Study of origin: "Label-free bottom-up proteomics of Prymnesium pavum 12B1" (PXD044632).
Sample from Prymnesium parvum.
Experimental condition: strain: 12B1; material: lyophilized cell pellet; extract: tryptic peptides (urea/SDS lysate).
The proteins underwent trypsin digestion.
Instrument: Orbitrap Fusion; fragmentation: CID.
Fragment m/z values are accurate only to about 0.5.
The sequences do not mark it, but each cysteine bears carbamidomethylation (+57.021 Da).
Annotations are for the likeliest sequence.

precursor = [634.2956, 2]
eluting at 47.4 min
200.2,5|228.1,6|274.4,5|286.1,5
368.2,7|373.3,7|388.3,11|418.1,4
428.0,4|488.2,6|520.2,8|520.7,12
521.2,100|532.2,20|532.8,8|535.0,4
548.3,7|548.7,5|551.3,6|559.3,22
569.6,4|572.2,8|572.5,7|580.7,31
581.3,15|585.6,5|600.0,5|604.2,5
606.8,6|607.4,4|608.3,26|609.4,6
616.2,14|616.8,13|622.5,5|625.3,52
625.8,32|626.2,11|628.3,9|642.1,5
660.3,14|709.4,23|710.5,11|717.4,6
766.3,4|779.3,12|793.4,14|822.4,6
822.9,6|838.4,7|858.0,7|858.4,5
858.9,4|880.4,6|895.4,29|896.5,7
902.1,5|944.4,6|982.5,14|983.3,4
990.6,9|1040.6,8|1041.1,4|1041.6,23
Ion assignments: 286.1 b3, 373.3 b4, 388.3 y3, 548.3 y10(2+), 551.3 y4, 559.3 b6, 608.3 y5, 609.4 y5 isotope, 625.3 parent-H2O(2+), 660.3 b7, 709.4 y6, 710.5 y6 isotope, 717.4 b8, 838.4 y7, 880.4 b9, 895.4 y8, 896.5 y8 isotope, 982.5 y9, 983.3 y9 isotope
Possible identities: {"GDLSGETGYNVR": "99%"}
Modifications: none
Matched intensity: 35%
Bonds covered: 8 of 11
Organism: Prymnesium parvum
Precursor neutral mass: 1266.577 Da